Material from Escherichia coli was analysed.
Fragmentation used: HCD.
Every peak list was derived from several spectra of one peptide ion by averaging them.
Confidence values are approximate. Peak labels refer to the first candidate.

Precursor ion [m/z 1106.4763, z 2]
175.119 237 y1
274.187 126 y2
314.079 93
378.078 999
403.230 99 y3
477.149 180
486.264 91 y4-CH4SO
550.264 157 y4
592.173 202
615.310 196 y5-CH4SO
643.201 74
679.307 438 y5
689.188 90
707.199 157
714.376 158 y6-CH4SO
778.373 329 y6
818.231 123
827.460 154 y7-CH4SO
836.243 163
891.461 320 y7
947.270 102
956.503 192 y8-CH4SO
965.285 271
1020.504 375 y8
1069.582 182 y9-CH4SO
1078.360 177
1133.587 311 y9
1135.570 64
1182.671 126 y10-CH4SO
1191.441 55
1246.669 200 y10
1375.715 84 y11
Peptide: C(no)DMVDDEELLELVEM(ox)EVR, 99%
Chemical formula: C89H146N22O37S3
Calculated mass: 2210.9381 Da
Matched intensity: 58%
Order not shown by the fragments: C1-E7